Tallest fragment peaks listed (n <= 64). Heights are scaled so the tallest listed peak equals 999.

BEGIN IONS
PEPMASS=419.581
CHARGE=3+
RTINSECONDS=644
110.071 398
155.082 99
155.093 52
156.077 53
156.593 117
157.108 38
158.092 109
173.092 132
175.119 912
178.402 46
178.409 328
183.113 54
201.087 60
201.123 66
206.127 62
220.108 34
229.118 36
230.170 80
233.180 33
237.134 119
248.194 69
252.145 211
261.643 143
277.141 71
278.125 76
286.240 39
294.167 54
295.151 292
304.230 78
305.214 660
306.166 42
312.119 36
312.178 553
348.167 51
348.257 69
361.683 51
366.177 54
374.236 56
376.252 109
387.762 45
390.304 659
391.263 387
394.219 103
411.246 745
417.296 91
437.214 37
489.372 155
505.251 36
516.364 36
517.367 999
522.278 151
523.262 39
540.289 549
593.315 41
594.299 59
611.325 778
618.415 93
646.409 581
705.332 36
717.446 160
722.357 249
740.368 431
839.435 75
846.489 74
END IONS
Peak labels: imm H 110.071 | y2++ 156.593 | y1-H2O+ 157.108 | y1-NH3+ 158.092 | internal EA-CO 173.092 | y1+ 175.119 | internal EA 201.087 | internal VE-CO 201.123 | y3++ 206.127 | internal VE 229.118 | internal VH 237.134 | y4-H2O++ 261.643 | y2-H2O+ 294.167 | y2-NH3+ 295.151 | tag ion 305.214 | y5++ 306.166 | y2+ 312.178 | internal EVH-H2O 348.167 | y6-H2O++ 361.683 | internal EVH 366.177 | a1+ 390.304 | y3-NH3+ 394.219 | y3+ 411.246 | internal AEVH 437.214 | a2+ 489.372 | b2+ 517.367 | y4-H2O+ 522.278 | y4-NH3+ 523.262 | y4+ 540.289 | y5-H2O+ 593.315 | y5-NH3+ 594.299 | y5+ 611.325 | a3+ 618.415 | b3+ 646.409 | b4+ 717.446 | y6-H2O+ 722.357 | y6+ 740.368 | y7+ 839.435 | b5+ 846.489
Assignment: [TMTpro]-LVEAEVHR (99%)
Modifications: a TMTpro tag on the N-terminus; Backbone bonds with an ion: 7 of 7; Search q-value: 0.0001; Protein: 5'-AMP-activated protein kinase subunit gamma-1 (PRKAG1, P54619); Protein positions: 292-299; Taxon: Homo sapiens

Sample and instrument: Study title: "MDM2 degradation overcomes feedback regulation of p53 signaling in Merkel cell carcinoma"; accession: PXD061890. The sample derives from Homo sapiens. The protease used was trypsin. For these measurements the instrument was Orbitrap Fusion Lumos and fragmentation was done by HCD.